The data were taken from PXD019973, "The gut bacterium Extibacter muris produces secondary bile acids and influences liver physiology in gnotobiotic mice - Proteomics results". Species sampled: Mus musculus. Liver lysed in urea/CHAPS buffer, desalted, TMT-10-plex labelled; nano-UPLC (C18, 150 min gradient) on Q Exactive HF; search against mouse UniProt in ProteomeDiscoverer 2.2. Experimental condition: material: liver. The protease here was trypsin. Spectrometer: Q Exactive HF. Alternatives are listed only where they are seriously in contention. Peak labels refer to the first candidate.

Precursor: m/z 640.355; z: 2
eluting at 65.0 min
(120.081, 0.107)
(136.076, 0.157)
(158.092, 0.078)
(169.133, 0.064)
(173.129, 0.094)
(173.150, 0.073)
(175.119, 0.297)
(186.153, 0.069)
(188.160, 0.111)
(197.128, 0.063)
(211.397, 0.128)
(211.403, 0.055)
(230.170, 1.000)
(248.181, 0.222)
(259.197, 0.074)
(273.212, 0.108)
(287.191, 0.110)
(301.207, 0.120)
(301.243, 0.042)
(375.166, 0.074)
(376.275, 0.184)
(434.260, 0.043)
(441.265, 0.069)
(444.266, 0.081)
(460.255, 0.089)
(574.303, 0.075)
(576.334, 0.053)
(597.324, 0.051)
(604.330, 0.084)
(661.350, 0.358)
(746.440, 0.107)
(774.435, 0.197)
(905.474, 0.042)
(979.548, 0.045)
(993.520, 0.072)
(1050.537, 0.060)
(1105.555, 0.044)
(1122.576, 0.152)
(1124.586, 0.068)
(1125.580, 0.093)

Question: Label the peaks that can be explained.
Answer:
175.119 y1 +R
993.520 y9
287.191 b1 +(tmt)-G
441.265 b3 +PG
604.330 b4 +Y
661.350 b5 +G
774.435 b6 +I
905.474 b7 +M
158.092 y1-17
259.197 a1
576.334 a4
746.440 a6
375.166 internal-PGYG
136.076 immonium Y
230.170 cleaved tag

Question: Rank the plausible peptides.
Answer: (tmt)-GPGYGIMSIR - 99%

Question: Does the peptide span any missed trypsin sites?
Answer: There are none.